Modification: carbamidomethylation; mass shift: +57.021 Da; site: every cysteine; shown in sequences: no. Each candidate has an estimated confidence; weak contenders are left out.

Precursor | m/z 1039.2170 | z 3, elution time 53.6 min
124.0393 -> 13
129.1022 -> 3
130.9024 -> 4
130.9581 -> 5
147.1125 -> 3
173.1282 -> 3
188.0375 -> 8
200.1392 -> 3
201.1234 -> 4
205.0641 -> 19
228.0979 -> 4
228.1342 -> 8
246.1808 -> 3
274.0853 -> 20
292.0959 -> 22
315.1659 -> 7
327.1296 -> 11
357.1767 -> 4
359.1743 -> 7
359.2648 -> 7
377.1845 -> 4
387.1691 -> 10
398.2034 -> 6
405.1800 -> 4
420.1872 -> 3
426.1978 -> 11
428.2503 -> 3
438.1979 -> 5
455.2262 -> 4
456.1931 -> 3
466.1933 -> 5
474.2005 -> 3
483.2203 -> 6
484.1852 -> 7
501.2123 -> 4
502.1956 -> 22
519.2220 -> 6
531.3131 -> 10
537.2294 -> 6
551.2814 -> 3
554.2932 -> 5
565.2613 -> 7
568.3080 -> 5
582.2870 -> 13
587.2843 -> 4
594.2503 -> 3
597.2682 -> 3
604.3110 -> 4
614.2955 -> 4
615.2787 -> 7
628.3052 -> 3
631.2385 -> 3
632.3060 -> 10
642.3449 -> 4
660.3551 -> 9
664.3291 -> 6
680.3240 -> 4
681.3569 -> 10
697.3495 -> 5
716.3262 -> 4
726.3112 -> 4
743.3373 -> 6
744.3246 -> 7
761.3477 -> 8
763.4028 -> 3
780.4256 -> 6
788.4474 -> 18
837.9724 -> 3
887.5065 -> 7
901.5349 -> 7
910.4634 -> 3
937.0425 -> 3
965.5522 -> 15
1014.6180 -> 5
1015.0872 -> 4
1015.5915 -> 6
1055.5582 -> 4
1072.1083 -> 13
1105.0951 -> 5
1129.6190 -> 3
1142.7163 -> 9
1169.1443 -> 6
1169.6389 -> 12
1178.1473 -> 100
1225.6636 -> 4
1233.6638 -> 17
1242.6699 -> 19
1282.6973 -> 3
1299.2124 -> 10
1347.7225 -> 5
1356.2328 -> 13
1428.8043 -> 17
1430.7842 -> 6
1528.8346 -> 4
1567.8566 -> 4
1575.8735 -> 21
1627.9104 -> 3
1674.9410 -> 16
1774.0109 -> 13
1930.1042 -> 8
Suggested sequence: GM(+15.99)SLNLEPDNVGVVVFGNDKLIKEGDIVK
Confidence: firm
Modified residues: oxidation on M2 | Formula: C137H227N35O45S | Bond coverage: 24 of 28 | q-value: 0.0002 | Taxon: Homo sapiens | Neutral mass: 3114.629 Da | Residues whose order the peaks leave open: G1-M2, G17-D19, G25-D26
Fragment matches: 147.1125: y1, 246.1808: y2, 359.2648: y3, 531.3131: y5, 660.3551: y6, 788.4474: y7, 901.5349: y8, 1014.6180: y9, 1142.7163: y10, 1428.8043: y13, 1575.8735: y14, 1674.9410: y15, 837.9724: y15^2, 1774.0109: y16, 887.5065: y16^2, 937.0425: y17^2, 1930.1042: y18, 965.5522: y18^2, 1015.0872: y19^2, 1072.1083: y20^2, 1129.6190: y21^2, 1178.1473: y22^2, 1242.6699: y23^2, 1299.2124: y24^2, 1356.2328: y25^2, 205.0641: b2, 292.0959: b3, 405.1800: b4, 519.2220: b5, 632.3060: b6, 761.3477: b7, 129.1022: y1-H2O, 642.3449: y6-H2O, 1169.1443: y22-H2O^2, 1169.6389: y22-NH3^2, 1233.6638: y23-H2O^2, 1347.7225: y25-NH3^2, 228.0979: b3-CH4SO, 274.0853: b3-H2O, 387.1691: b4-H2O, 455.2262: b5-CH4SO, 501.2123: b5-H2O, 502.1956: b5-NH3, 568.3080: b6-CH4SO, 614.2955: b6-H2O, 615.2787: b6-NH3, 697.3495: b7-CH4SO, 743.3373: b7-H2O, 744.3246: b7-NH3, 377.1845: a4, 604.3110: a6, 173.1282: int. SL-CO, 200.1392: int. LN-CO, 201.1234: int. SL, 228.1342: int. LN, 315.1659: int. SLN, 327.1296: int. PDN, 357.1767: int. NLE, 426.1978: int. PDNV, 428.2503: int. SLNL, 483.2203: int. PDNVG, 582.2870: int. PDNVGV, 1015.5915: y19^2 iso1

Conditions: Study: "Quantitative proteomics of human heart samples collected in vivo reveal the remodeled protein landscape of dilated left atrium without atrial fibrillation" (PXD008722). In terms of species, the sample is from Homo sapiens. Sample details: material: right atrium biopsy; clinical group: mitral valve regurgitation; fraction: 11. Proteolysis: trypsin. Which instrument and fragmentation? Q Exactive and HCD.